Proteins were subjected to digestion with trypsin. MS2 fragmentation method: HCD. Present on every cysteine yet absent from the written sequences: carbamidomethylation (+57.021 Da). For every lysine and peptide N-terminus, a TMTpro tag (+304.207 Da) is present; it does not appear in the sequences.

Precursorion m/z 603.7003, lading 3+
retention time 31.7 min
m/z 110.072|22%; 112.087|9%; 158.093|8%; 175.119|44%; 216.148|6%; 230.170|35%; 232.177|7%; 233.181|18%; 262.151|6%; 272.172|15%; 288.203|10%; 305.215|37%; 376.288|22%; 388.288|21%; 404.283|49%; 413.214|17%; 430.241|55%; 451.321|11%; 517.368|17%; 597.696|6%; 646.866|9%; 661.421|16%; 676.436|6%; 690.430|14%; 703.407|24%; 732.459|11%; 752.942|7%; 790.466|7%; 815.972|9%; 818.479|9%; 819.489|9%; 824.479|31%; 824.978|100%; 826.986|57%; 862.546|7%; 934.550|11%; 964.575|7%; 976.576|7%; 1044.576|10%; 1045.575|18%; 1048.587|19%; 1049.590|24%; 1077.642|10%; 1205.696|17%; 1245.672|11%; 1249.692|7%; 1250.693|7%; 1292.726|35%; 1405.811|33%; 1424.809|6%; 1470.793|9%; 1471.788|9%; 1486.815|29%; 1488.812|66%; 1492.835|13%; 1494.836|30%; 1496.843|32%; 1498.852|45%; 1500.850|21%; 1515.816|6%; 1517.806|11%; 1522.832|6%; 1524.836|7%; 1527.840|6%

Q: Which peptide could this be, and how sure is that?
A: VLSGASQKPASR 99%

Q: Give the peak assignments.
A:
y1: 175.119
y2: 262.151
y4: 430.241
y5: 862.546
y7: 1077.642
y9: 1205.696
y10: 1292.726
y10++: 646.866
y11: 1405.811
y11++: 703.407
b1: 404.283
b2: 517.368
b4: 661.421
b5: 732.459
b6: 819.489
b8++: 690.430
y1-NH3: 158.093
y4-NH3: 413.214
a1: 376.288
precursor-H2O+++: 597.696
imm. R-NH3: 112.087
intact tag: 305.215

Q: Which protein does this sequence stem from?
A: Pyruvate dehydrogenase E1 component subunit alpha, somatic form, mitochondrial (PDHA1, P08559, Homo sapiens), residues 11 to 22.